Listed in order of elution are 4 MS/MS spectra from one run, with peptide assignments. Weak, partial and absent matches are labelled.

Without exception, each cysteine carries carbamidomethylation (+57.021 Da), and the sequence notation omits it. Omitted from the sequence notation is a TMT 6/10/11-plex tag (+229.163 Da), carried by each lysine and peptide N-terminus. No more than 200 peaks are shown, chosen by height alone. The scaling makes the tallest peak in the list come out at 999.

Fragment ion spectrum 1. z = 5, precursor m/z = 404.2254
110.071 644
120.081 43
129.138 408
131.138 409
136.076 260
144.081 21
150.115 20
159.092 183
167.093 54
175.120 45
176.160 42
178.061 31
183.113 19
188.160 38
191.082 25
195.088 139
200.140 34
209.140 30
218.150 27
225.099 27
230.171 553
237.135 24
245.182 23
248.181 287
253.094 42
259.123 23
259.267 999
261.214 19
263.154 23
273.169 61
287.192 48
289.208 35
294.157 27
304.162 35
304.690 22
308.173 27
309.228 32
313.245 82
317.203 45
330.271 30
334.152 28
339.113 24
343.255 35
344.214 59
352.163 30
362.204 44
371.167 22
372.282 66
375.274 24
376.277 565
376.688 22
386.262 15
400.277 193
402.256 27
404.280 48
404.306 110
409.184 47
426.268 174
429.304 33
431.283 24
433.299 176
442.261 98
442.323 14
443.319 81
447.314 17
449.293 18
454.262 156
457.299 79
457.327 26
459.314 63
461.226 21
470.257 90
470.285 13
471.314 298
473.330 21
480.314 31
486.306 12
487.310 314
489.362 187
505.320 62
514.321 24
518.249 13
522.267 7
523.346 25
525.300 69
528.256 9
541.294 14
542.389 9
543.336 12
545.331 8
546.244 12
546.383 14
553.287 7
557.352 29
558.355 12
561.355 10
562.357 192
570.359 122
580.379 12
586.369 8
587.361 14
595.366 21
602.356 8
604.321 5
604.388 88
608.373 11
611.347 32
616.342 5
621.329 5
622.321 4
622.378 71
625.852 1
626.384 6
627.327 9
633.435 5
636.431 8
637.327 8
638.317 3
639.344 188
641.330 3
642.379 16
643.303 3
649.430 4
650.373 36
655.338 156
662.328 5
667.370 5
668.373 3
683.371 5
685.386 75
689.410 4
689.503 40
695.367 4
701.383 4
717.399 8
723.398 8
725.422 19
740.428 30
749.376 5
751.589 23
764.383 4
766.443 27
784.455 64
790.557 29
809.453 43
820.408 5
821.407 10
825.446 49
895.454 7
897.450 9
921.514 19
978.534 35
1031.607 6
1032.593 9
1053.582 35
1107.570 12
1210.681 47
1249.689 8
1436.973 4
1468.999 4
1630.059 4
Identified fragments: none made
Matches: unassigned

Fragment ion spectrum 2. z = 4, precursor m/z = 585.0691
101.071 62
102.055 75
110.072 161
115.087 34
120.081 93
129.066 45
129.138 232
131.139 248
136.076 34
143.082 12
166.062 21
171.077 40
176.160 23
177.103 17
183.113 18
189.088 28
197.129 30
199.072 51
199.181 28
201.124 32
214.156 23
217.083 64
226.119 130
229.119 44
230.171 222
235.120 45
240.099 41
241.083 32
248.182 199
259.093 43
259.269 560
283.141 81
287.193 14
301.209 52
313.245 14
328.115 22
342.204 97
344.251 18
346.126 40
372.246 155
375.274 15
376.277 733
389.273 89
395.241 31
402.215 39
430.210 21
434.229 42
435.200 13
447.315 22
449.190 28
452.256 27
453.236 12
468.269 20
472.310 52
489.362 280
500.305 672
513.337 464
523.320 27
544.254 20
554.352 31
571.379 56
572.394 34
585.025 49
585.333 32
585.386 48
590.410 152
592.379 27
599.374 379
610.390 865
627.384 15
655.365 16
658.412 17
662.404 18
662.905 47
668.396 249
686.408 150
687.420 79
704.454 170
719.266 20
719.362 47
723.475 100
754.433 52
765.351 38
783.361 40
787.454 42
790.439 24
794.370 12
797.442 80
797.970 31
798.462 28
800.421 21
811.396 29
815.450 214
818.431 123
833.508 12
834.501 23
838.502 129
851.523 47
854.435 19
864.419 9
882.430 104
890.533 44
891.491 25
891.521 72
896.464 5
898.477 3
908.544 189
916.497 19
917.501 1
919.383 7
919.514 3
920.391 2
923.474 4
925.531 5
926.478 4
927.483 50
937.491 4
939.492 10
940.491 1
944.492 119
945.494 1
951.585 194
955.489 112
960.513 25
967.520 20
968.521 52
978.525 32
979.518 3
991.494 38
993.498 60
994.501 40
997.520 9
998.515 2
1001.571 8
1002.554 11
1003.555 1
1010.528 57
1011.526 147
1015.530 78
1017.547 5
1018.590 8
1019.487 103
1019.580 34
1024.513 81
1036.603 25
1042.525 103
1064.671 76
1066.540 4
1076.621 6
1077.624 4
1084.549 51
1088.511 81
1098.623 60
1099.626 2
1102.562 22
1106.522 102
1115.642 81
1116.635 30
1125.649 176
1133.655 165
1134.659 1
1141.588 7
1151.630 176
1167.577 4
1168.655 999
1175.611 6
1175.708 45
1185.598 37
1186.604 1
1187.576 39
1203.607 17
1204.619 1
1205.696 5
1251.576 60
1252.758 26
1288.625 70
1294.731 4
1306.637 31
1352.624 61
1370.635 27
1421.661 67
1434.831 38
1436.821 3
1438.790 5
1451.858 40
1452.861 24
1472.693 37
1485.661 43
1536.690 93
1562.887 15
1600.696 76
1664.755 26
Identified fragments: 376.277: y(1) +K | 489.362: y(2) +L | 590.410: y(3) +T | 704.454: y(4) +N | 851.523: y(5) +F | 908.544: y(6) +G | 1036.603: y(7) +Q | 1133.655: y(8) +P | 301.209: b(1) +A | 372.246: b(2) +A | 500.305: b(3) +Q | 599.374: b(4) +V | 686.408: b(5) +S | 815.450: b(6) +E | 944.492: b(7) +E | 1015.530: b(8) +A | 1102.562: b(9) +S | 1203.607: b(10) +T | 572.394: y(3)-H2O | 287.193: y(3)-NH3++ | 833.508: y(5)-H2O | 834.501: y(5)-NH3 | 890.533: y(6)-H2O | 891.521: y(6)-NH3 | 1018.590: y(7)-H2O | 1019.580: y(7)-NH3 | 1115.642: y(8)-H2O | 668.396: b(5)-H2O | 797.442: b(6)-H2O | 926.478: b(7)-H2O | 997.520: b(8)-H2O | 1084.549: b(9)-H2O | 1185.598: b(10)-H2O | 344.251: a(2) | 472.310: a(3) | 571.379: a(4) | 658.412: a(5) | 787.454: a(6) | 916.497: a(7) | 1175.611: a(10) | 283.141: int PQG | 328.115: int SEE-H2O | 346.126: int SEE | 430.210: int PQGF | 544.254: int PQGFN | 101.071: immonium Q | 102.055: immonium E | 120.081: immonium F | 230.171: whole tag | 129.138: reporter ion | 131.139: reporter ion | 917.501: a(7) isotope | 927.483: b(7)-H2O isotope | 945.494: b(7) isotope | 998.515: b(8)-H2O isotope | 1134.659: y(8) isotope | 1186.604: b(10)-H2O isotope | 1204.619: b(10) isotope
Matches:
#1 AAQVSEEASTPQGFNTLK selected as M+1 [high, 99%]
Theoretical neutral mass: 2335.2425 Da
Cleavages seen: 17 of 17
Taxon: Bacillus subtilis

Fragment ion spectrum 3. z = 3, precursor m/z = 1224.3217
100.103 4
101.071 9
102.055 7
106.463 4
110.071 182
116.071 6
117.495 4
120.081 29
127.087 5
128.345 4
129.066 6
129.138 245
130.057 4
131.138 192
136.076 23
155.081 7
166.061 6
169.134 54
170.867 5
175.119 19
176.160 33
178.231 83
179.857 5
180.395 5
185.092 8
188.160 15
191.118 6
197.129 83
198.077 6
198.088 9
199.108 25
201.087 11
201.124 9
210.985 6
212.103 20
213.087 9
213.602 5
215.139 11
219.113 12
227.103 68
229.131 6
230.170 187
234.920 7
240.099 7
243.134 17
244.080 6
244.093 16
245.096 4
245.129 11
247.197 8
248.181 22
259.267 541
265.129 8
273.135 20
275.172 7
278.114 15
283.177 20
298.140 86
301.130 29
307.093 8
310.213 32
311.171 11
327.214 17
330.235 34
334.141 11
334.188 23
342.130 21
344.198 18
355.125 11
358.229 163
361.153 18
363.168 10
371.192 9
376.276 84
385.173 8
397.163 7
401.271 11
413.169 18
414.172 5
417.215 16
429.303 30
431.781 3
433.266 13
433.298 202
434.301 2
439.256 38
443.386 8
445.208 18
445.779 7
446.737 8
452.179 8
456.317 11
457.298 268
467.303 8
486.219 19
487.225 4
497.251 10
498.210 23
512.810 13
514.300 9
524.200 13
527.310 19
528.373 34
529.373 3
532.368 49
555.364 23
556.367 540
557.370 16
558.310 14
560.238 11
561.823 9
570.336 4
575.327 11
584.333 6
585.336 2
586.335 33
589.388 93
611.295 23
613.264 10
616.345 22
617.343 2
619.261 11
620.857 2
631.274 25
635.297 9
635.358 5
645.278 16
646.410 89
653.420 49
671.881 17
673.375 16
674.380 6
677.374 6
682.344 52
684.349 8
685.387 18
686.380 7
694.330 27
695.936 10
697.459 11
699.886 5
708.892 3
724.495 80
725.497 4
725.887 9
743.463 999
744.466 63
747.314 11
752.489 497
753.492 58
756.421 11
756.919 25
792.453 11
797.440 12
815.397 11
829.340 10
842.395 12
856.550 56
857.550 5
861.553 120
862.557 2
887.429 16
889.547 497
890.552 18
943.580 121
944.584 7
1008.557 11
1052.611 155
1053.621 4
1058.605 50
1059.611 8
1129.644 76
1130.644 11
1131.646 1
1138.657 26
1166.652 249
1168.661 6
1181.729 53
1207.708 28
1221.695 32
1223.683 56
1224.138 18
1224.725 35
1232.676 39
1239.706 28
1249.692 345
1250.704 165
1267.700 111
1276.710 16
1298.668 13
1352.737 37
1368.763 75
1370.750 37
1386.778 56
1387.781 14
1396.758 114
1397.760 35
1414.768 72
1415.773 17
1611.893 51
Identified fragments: 376.276: y(1) +K | 433.298: y(2) +G | 532.368: y(3) +V | 589.388: y(4) +G | 646.410: y(5) +G | 743.463: y(6) +P | 856.550: y(7) +L | 943.580: y(8) +S | 1058.605: y(9) +D | 1129.644: y(10) +A | 1276.710: y(11) +F | 358.229: b(1) +Q | 457.298: b(2) +V | 556.367: b(3) +V | 653.420: b(4) +P | 752.489: b(5) +V | 889.547: b(6) +H | 1052.611: b(7) +Y | 1166.652: b(8) +N | 1267.700: b(9) +T | 1414.768: b(10) +F | 756.421: b(11)++ +P | 1249.692: b(9)-H2O | 1396.758: b(10)-H2O | 797.440: b(12)-NH3++ | 330.235: a(1) | 429.303: a(2) | 528.373: a(3) | 724.495: a(5) | 861.553: a(6) | 1138.657: a(8) | 1239.706: a(9) | 1386.778: a(10) | 127.087: int PG-CO | 155.081: int PG | 169.134: int VP-CO | 185.092: int DP-CO | 191.118: int AF-CO | 197.129: int VP | 199.108: int PE-CO | 201.087: int EA | 201.124: int SL | 212.103: int PGG | 213.087: int DP | 215.139: int IE-CO | 219.113: int AF | 227.103: int PE | 243.134: int IE | 244.093: int QD | 245.129: int FP | 273.135: int HY-CO | 278.114: int YN | 298.140: int PEA | 301.130: int HY | 310.213: int PVI | 311.171: int PGGV | 334.141: int FAD | 334.188: int PVH | 342.130: int DPE | 344.198: int FPV | 363.168: int NTF | 371.192: int IEQ | 413.169: int DPEA | 439.256: int PVIE | 445.208: int PEAF | 486.219: int IEQD | 497.251: int PVHY | 611.295: int PVHYN | 631.274: int PEAFAD | 682.344: int PVIEQD | 101.071: immonium Q | 102.055: immonium E | 110.071: immonium H | 120.081: immonium F | 136.076: immonium Y | 230.170: whole tag | 129.138: reporter ion | 131.138: reporter ion | 245.096: int QD isotope | 414.172: int DPEA isotope | 434.301: y(2) isotope | 487.225: int IEQD isotope | 529.373: a(3) isotope | 557.370: b(3) isotope | 725.497: a(5) isotope | 744.466: y(6) isotope | 753.492: b(5) isotope | 756.919: b(11)++ isotope | 857.550: y(7) isotope | 862.557: a(6) isotope | 890.552: b(6) isotope | 944.584: y(8) isotope | 1053.621: b(7) isotope | 1059.611: y(9) isotope | 1130.644: y(10) isotope | 1131.646: y(10) 2nd isotope | 1250.704: b(9)-H2O isotope | 1387.781: a(10) isotope | 1397.760: b(10)-H2O isotope | 1415.773: b(10) isotope
Matches:
#1 QVVPVHYNTFPVIEQDPEAFADSLPGGVGK selected as M+2 [high, 98%]
Theoretical neutral mass: 3667.9292 Da
Cleavages seen: 22 of 29
Taxon: Bacillus subtilis

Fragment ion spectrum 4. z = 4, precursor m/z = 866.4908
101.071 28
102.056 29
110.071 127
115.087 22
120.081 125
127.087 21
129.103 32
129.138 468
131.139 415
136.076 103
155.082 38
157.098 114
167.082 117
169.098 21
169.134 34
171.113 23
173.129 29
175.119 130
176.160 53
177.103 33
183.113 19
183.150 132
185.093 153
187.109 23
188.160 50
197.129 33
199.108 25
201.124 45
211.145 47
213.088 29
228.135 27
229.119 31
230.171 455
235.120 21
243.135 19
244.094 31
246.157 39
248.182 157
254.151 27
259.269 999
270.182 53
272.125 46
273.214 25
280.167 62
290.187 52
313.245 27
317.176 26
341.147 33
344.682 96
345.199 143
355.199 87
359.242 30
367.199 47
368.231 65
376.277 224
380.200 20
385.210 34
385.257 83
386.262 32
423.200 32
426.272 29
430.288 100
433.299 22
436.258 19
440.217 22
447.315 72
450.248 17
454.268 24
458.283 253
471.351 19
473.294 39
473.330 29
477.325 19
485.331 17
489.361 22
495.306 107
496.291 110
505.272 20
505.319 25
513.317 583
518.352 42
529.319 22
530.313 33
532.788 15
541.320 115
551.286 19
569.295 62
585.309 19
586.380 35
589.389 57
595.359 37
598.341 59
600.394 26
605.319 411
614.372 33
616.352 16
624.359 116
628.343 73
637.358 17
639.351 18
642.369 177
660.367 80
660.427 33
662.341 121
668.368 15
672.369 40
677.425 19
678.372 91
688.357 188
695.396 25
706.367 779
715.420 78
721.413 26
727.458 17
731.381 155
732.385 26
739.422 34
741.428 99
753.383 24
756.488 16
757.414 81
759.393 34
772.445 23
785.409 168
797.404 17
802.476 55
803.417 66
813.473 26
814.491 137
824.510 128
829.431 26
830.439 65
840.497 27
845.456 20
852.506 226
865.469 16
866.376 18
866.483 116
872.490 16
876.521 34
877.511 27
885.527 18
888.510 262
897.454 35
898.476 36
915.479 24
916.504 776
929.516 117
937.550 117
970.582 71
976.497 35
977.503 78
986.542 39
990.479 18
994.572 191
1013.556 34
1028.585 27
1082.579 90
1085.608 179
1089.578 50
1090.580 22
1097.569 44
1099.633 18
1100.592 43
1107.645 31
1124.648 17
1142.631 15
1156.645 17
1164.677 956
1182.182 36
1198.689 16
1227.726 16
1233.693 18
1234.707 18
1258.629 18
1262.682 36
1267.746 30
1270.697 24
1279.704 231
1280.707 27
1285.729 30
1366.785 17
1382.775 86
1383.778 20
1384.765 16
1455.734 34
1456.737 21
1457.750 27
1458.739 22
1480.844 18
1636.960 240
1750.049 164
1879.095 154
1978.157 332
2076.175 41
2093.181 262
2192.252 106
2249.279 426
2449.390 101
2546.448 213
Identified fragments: 175.119: y(1) +R | 385.257: y(3) +PI | 513.317: y(4) +Q | 628.343: y(5) +D | 741.428: y(6) +I | 840.497: y(7) +V | 937.550: y(8) +P | 994.572: y(9) +G | 1164.677: y(11) +GI | 1279.704: y(12) +N(+0.98) | 1636.960: y(13) +K | 1750.049: y(14) +I | 1879.095: y(15) +E | 1978.157: y(16) +V | 2093.181: y(17) +D | 2192.252: y(18) +V | 2249.279: y(19) +G | 2449.390: y(21) +SI | 2546.448: y(22) +P | 345.199: b(1) +D | 458.283: b(2) +I | 605.319: b(3) +M(+15.99) | 706.367: b(4) +T | 803.417: b(5) +P | 916.504: b(6) +L | 1013.556: b(7) +P | 1100.592: b(8) +S | 1270.697: b(10) +IG | 368.231: y(3)-NH3 | 495.306: y(4)-H2O | 496.291: y(4)-NH3 | 1262.682: y(12)-NH3 | 2076.175: y(17)-NH3 | 541.320: b(3)-CH4SO | 642.369: b(4)-CH4SO | 688.357: b(4)-H2O | 739.422: b(5)-CH4SO | 785.409: b(5)-H2O | 852.506: b(6)-CH4SO | 1082.579: b(8)-H2O | 430.288: a(2) | 678.372: a(4) | 888.510: a(6) | 127.087: int GP-CO | 129.103: int GV-CO | 155.082: int GP | 157.098: int GV | 167.082: int PS-H2O | 169.134: int PV-CO | 171.113: int IG | 173.129: int SI-CO | 183.113: int SI-H2O | 183.150: int PL-CO | 185.093: int PS | 197.129: int PV | 199.108: int TP | 201.124: int SI | 211.145: int PL | 228.135: int GIG | 229.119: int VE | 243.135: int EI | 244.094: int DQ | 254.151: int GPV | 270.182: int IGV | 272.125: int GVD | 341.147: int DQP | 355.199: int PSIG | 385.210: int IGVD | 454.268: int PSIGV | 471.351: int IK | 473.294: int KN(+0.98) | 530.313: int KN(+0.98)G | 569.295: int PSIGVD | 586.380: int IKN(+0.98) | 600.394: int EIK | 715.420: int EIKN(+0.98) | 101.071: immonium Q | 102.056: immonium E | 230.171: whole tag | 129.138: reporter ion | 131.139: reporter ion | 386.262: y(3) isotope | 1280.707: y(12) isotope
Matches:
#1 DIM(+15.99)TPLPSIGVDVEIKN(+0.98)GIGPVIDQPIR selected as M+1 [fairly high, 90%]
Theoretical neutral mass: 3460.9257 Da
Cleavages seen: 25 of 27
Taxon: Bacillus subtilis

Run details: Biological source: Bacillus subtilis PY79. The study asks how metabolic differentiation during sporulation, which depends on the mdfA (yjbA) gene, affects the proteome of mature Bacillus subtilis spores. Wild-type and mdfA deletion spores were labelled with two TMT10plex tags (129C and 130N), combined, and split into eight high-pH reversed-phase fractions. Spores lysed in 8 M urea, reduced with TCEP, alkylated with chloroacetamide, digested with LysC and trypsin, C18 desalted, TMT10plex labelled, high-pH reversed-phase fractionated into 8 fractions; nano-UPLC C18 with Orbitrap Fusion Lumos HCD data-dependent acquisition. Recorded for this sample: strain: PY79; material: mature spores; extract: high pH reversed-phase peptide fraction; fraction: 4. The proteins underwent trypsin digestion.